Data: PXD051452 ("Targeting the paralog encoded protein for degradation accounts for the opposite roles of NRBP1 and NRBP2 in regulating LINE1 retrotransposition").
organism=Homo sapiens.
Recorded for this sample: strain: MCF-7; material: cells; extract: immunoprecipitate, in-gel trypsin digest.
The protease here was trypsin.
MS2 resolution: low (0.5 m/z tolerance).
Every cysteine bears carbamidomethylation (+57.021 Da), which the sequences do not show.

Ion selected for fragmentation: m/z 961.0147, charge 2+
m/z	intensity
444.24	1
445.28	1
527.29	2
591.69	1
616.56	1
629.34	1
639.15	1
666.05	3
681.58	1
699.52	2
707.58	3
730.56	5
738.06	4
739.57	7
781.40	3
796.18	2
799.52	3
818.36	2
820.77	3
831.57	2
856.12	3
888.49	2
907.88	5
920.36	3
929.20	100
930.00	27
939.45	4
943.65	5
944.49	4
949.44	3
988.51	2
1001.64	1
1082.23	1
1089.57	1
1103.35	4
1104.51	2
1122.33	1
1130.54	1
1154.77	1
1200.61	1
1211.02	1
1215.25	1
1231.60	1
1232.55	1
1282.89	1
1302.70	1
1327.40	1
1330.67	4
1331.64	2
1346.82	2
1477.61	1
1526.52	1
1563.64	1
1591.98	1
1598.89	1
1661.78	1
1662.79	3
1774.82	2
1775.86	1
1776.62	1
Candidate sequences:
1) TVVFQQERDQVM(ox)LALK (prob. 0.90)
Modified residues: oxidation on M12 | Precursor mass error: +0.5 ppm | Share of listed intensity explained: 9% | Bonds covered: 5 of 15 | Protein: Thyroid receptor-interacting protein 11 (TRIP11, Q15643) | Protein positions: 1539-1554 | Species: Homo sapiens
Fragment ions:
738.06  y12(2+)
818.36  y7
831.57  b14(2+)
988.51  b8
1103.35  b9
1104.51  b9 13C
1330.67  b11
1331.64  b11 13C